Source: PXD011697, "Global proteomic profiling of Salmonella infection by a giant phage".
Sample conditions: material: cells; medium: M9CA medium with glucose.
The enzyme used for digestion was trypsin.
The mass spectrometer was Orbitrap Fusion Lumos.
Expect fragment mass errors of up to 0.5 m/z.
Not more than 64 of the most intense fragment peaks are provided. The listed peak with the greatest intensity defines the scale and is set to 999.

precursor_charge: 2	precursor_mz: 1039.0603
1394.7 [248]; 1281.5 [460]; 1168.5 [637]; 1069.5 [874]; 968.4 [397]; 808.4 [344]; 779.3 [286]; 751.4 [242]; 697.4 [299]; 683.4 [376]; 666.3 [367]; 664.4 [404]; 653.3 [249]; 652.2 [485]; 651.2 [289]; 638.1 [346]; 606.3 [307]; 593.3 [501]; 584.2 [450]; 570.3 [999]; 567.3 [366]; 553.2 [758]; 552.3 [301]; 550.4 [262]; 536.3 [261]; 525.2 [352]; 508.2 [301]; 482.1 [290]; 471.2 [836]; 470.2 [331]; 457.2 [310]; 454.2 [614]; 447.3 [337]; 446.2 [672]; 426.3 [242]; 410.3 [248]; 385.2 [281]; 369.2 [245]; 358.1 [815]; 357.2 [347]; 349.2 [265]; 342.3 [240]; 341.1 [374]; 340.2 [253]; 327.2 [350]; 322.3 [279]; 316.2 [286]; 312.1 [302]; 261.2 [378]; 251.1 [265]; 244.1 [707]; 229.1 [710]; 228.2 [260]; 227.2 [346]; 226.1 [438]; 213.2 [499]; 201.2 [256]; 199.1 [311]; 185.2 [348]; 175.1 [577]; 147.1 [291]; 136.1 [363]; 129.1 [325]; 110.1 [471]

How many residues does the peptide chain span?
The peptide has 18 residues.

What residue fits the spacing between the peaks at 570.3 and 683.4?
The residue mass of leucine or isoleucine (L/I) is 113.1, which matches the gap of 113.1.

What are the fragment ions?
147.1: y1, 261.2: y2, 446.2: y3, 593.3: y4, 664.4: y5, 751.4: y6, 808.4: y7, 968.4: y8, 1069.5: y9, 1168.5: y10, 1281.5: y11, 1394.7: y12, 213.2: b2, 327.2: b3, 570.3: b5, 683.4: b6, 129.1: y1-18, 552.3: b5-18, 553.2: b5-17, 666.3: b6-17, 779.3: b7-17, 185.2: a2

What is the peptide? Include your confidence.
VLNNEIILVTC[Carbamidomethyl]GSAFK[Carbamidomethyl]NK (0.90)

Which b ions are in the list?
b2, b3, b5 and b6.

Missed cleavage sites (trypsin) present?
Zero.